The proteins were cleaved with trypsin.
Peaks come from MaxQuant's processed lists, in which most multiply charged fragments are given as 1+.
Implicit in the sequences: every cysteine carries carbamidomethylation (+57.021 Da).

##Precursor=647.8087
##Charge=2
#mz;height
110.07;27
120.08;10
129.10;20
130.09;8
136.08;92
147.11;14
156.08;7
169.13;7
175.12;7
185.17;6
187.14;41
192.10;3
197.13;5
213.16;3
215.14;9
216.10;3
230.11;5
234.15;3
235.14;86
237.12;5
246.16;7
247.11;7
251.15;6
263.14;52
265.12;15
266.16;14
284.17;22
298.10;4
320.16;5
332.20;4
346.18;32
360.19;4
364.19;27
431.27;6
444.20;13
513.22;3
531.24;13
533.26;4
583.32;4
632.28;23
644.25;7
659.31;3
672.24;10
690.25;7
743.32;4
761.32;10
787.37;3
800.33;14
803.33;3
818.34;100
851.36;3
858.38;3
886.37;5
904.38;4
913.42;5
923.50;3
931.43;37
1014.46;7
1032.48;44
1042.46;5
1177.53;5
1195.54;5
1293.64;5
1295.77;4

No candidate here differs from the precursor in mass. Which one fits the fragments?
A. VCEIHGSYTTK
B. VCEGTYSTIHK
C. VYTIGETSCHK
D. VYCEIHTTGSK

VYTIGETSCHK, labeled C. A count of matched b and y ions gives 2 for A, 3 for B, 12 for C and 6 for D.

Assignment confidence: very high, 99%
Fragment matches:
mz,ion
110.07,imm H
129.10,y1-18
130.09,y1-17
136.08,imm Y
147.11,y1
187.14,int(TI-28)
197.13,int(TI-18)
215.14,int(TI)
235.14,a2
237.12,int(YT-28)
247.11,int(YT-18)
263.14,b2
265.12,int(YT)
266.16,y2-18
284.17,y2
298.10,int(CH)
346.18,b3-18
364.19,b3
444.20,y3
513.22,y4-18
531.24,y4
632.28,y5
743.32,y6-18
761.32,y6
800.33,y7-18
818.34,y7
913.42,y8-18
931.43,y8
1014.46,y9-18
1032.48,y9
1177.53,y10-18
1195.54,y10